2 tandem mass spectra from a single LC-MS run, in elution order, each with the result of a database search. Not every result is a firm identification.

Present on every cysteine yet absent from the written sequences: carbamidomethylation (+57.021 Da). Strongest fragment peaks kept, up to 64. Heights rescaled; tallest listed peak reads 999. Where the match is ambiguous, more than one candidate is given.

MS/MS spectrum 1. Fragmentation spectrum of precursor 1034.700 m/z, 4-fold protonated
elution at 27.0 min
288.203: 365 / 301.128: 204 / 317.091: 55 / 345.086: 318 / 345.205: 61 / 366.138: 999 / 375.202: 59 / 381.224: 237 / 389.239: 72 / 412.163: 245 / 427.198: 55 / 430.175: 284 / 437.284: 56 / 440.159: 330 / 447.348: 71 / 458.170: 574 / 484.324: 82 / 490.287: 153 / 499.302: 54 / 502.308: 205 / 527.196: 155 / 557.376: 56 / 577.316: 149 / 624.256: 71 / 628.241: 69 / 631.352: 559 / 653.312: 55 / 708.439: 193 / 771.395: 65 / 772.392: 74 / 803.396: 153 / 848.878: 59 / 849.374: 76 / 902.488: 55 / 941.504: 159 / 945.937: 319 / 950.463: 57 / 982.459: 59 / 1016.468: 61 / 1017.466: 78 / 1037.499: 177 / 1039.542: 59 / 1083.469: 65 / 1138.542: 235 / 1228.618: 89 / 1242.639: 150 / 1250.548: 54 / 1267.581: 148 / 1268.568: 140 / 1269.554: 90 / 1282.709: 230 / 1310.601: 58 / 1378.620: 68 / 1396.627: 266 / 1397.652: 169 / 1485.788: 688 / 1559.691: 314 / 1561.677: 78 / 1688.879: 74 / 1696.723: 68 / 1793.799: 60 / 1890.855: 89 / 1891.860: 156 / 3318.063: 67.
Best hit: FQVSVIN[Deamidated]ENHESSAAADDNTDPPHYEETSFGDEAQKR
Probability: 0.40
Lower-ranked matches: FQVSVINEN[Deamidated]HESSAAADDNTDPPHYEETSFGDEAQKR (confidence 0.20); FQVSVINENHESSAAADDN[Deamidated]TDPPHYEETSFGDEAQKR (confidence 0.20)
Too few site-determining ions to place the modification firmly.
Annotation, taking the likeliest candidate:
m/z 375.202: b3
m/z 502.308: y4
m/z 631.352: y5
m/z 771.395: b7-H2O
m/z 772.392: b7-NH3
m/z 803.396: y7
m/z 848.878: y14++
m/z 849.374: y14++ M+1
m/z 945.937: y16++
m/z 950.463: y8
m/z 1037.499: y9
m/z 1138.542: y10
m/z 1250.548: y11-NH3
m/z 1267.581: y11
m/z 1378.620: y12-H2O
m/z 1396.627: y12
m/z 1559.691: y13
m/z 1793.799: y15
m/z 1890.855: y16
m/z 1891.860: y16 M+1

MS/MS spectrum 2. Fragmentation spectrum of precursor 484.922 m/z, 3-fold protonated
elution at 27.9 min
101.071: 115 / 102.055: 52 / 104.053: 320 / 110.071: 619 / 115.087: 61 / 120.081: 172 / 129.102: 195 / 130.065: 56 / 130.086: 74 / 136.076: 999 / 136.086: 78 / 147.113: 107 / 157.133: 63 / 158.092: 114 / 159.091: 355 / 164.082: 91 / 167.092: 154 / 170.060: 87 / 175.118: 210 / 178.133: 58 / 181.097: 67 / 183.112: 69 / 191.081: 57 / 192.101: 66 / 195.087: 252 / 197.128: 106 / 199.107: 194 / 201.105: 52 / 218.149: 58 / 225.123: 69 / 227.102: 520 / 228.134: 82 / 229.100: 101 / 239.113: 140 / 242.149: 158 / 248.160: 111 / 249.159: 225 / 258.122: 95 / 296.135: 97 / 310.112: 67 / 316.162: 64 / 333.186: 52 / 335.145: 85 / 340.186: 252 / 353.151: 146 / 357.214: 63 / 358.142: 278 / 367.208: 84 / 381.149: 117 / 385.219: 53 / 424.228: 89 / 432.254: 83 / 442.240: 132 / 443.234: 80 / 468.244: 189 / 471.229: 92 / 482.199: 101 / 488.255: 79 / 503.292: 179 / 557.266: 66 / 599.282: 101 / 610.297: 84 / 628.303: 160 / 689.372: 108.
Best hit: MPELQLIAN[Deamidated]GHTK
Probability: 0.99
Lower-ranked matches: none
Monoisotopic mass: 1451.7443 Da | Source protein: Solute carrier family 12 member 3 (SLC12A3, P55017) | Stretches of unproven order: M1-P2
Annotation:
m/z 101.071: Q immonium
m/z 102.055: E immonium
m/z 104.053: M immonium
m/z 110.071: H immonium
m/z 129.102: y1-H2O
m/z 130.086: y1-NH3
m/z 147.113: y1
m/z 201.105: a2
m/z 229.100: b2
m/z 248.160: y2
m/z 296.135: int GHT
m/z 310.112: int N[Deamidated]GH
m/z 340.186: int PEL
m/z 358.142: b3
m/z 367.208: y3-H2O
m/z 381.149: int AN[Deamidated]GH
m/z 385.219: y3
m/z 424.228: y4-H2O
m/z 442.240: y4
m/z 443.234: a4
m/z 468.244: int PELQ
m/z 471.229: b4
m/z 557.266: y5
m/z 599.282: b5
m/z 610.297: y6-H2O
m/z 628.303: y6

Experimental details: Material from Homo sapiens was analysed. The study asks whether protein cargo in exosomes stays ubiquitylated, by profiling the proteome and ubiquitylation sites of human urinary exosomes. Exosome proteins were fractionated and analysed as a total proteome. Ubiquitin-remnant peptides were enriched by immunoprecipitation to map ubiquitylation sites and linkage types. Recorded for this sample: material: urinary exosomes. The sample was digested using trypsin. Spectra were acquired by HCD fragmentation.